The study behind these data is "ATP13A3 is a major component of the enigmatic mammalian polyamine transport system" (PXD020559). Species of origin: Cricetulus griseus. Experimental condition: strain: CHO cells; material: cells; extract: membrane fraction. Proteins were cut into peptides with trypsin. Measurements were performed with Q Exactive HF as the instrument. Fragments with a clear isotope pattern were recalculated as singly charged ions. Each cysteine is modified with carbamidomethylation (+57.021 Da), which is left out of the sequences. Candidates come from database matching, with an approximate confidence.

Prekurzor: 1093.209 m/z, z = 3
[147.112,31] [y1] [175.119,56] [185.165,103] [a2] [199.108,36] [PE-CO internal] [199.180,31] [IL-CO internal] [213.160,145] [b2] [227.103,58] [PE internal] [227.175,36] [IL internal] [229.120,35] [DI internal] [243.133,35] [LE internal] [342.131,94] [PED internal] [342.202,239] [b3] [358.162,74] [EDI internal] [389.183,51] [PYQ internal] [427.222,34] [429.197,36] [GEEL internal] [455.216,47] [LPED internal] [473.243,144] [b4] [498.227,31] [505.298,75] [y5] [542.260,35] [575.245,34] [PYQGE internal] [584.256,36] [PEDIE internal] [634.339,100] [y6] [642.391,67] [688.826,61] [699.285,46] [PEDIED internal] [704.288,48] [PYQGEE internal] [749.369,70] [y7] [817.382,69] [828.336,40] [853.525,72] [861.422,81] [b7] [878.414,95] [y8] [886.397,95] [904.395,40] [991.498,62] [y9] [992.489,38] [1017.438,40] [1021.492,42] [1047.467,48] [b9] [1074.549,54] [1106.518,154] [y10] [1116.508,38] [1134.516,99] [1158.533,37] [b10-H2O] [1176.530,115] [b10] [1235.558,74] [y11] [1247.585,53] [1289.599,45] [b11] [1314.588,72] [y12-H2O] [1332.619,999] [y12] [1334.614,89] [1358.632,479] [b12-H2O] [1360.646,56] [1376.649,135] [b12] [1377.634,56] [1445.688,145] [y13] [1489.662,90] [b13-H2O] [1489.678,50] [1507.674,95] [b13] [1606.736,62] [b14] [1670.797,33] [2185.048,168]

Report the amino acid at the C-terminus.
Lysine, i.e. K.

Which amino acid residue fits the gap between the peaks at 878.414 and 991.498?
A difference of 113.084 is observed; it matches leucine or isoleucine (L/I), residue mass 113.084.

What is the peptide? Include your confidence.
VLEMPYQGEELSMVILLPEDIEDESTGLK
Reliability: 99%
Other contenders: none

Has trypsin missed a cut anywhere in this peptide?
Count: 0.

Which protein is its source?
Leukocyte elastase inhibitor (Serpinb1, G3GWX6), residues 216 to 244.

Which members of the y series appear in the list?
y1, y5, y6, y7, y8, y9, y10, y11, y12 and y13.